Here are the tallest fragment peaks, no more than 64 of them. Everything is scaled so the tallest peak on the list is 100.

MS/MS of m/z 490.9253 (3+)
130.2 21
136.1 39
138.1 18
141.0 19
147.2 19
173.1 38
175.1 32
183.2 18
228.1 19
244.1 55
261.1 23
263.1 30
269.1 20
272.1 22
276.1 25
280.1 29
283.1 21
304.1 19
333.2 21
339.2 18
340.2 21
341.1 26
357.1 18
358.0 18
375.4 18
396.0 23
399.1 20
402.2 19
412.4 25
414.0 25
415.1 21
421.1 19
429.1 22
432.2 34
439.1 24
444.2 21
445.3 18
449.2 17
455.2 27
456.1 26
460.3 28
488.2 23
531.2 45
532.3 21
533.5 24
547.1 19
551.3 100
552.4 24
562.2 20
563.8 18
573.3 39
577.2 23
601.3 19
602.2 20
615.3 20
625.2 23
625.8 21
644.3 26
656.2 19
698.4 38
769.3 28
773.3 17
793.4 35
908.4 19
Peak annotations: 551.3 (y5) | 244.1 (y2) | 531.2 (b4) | 136.1 (imm(Y)) | 698.4 (y6) | 644.3 (b5) | 276.1 (y5^2) | 552.4 (y5 13C) | 340.2 (y3-17) | 532.3 (b4 13C) | 283.1 (b2-18) | 147.2 (y1) | 402.2 (b3) | 339.2 (y3-18) | 357.1 (y3) | 773.3 (b6)
ID: HYTELEFPPLPK
Est. probability: 99%
Runners-up: -
Mods: none
Formula: C71H103N15O19
Mass error: -0.9 ppm
Intensity explained: 31%
Bonds covered: 8 of 11
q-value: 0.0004
Source protein: Peptidase M16-like (Tery_2774, Q110W7)
Residues whose order the peaks leave open: H1-T3

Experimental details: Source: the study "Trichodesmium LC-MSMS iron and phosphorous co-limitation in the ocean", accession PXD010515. The sample originates from Trichodesmium erythraeum IMS101. Sample conditions: strain: IMS101. The proteins were cleaved with trypsin. The mass spectrometer was Orbitrap Fusion. Low-resolution MS/MS; allow 0.5 m/z on fragment masses.